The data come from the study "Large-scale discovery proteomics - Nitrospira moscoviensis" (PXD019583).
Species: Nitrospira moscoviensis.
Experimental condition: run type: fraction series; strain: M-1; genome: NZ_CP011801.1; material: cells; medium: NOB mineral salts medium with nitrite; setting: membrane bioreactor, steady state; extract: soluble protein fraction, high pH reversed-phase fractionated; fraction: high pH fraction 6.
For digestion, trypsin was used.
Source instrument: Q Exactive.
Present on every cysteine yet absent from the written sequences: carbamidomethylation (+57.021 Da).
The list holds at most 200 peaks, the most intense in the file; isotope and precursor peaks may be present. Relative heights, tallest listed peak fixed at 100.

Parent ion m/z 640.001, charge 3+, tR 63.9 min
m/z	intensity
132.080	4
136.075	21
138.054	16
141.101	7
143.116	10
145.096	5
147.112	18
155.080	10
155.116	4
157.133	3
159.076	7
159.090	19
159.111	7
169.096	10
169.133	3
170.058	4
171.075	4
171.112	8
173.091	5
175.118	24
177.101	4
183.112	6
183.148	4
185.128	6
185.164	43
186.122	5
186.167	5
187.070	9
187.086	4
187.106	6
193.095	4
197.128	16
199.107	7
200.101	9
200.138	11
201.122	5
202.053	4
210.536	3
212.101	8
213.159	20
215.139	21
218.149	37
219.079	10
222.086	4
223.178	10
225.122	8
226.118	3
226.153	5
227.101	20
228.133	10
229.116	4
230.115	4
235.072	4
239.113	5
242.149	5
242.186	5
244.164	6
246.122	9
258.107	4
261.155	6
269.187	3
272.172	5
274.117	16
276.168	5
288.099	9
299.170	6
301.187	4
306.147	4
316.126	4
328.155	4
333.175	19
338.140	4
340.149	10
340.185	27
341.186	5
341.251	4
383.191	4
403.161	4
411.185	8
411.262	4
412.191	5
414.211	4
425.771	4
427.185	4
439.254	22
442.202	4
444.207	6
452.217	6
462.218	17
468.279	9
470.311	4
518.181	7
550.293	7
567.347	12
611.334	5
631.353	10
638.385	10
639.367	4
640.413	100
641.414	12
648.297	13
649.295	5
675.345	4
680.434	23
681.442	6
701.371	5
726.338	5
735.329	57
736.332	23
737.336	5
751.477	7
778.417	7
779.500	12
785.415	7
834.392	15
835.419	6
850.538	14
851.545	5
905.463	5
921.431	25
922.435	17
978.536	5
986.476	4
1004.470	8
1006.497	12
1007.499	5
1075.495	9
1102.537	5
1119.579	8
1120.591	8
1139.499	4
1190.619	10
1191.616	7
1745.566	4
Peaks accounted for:
147.112 → y1 +K
218.149 → y2 +A
333.175 → y3 +D
462.218 → y4 +E
648.297 → y5 +W
735.329 → y6 +S
834.392 → y7 +V
921.431 → y8 +S
1139.499 → y10 +AM[Oxidation]
213.159 → b2 +VL
341.251 → b3 +K
567.347 → b5 +PE
680.434 → b6 +L
779.500 → b7 +V
850.538 → b8 +A
425.771 → b8++
200.138 → y2-H2O
201.122 → y2-NH3
444.207 → y4-H2O
1004.470 → y9-CH4SO
1075.495 → y10-CH4SO
185.164 → a2
340.185 → internal PEL
403.161 → internal SWE
439.254 → internal PELV
468.279 → internal LKPE
159.090 → imm. W
186.167 → a2 iso1
341.186 → internal PEL iso1
649.295 → y5 iso1
681.442 → b6 iso1
736.332 → y6 iso1
737.336 → y6 iso2
851.545 → b8 iso1
922.435 → y8 iso1
Assignment: VLKPELVAM[Oxidation]SVSWEDAK
Probability correct: 99%
Close rivals: none in contention
Molecular formula: C86H140N20O27S
Intensity explained: 40%
Cleavages seen: 14 of 16
Protein match: Sulfatase-modifying factor enzyme-like domain-containing protein (NITMOv2_3647, A0A0K2GGS3)
Location: 138-154
Protein's organism: Nitrospira moscoviensis
Precursor neutral mass: 1916.981 Da
Likely interfering peptide: ELDAAQVALNNFSSRPGK (3+, m/z 639.66): y3 301.187, y6 631.353, y7 778.417, y9 1006.497, y10 1119.579, y11 1190.619